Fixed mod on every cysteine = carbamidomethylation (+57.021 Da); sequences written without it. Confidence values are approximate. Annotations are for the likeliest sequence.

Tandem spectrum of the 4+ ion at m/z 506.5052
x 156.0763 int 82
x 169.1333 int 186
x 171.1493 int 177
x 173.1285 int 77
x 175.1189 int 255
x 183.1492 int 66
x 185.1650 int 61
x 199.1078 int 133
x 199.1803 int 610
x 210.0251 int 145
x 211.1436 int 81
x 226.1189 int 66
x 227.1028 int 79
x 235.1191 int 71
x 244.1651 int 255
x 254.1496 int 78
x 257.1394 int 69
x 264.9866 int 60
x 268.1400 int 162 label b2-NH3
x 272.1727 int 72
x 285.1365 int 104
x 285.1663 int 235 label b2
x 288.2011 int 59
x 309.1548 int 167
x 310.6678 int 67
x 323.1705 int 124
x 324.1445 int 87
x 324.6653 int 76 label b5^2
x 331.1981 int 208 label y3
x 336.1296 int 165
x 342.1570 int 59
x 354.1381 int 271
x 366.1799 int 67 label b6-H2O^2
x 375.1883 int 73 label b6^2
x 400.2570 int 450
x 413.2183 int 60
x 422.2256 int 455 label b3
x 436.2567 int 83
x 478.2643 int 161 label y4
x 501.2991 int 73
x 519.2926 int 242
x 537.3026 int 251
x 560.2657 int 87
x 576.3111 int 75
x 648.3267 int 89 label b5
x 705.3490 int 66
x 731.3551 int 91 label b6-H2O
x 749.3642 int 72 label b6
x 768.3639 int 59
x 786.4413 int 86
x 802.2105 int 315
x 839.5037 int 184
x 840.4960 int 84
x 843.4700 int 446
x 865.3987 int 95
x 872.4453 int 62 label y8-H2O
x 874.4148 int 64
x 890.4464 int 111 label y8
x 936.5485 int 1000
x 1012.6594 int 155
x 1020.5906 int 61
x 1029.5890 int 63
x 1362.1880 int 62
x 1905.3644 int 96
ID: QRHPETPVGMAGFHFPSK
Chance of being right: 0.90
Not ruled out: none in contention
Theoretical neutral mass: 2021.9894 Da | Precursor mass error: +1.1 ppm | Explained intensity: 19% | Cleavages seen: 7 of 17 | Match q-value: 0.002 | Specificity: one end was not made by the enzyme | Residues whose order the peaks leave open: Q1-R2, P4-E5, P7-M10, A11-H14, P16-K18

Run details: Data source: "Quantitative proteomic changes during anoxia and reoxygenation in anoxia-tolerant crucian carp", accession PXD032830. Recorded for this sample: organism: Carassius carassius. The digestion used trypsin. Recorded on Q Exactive.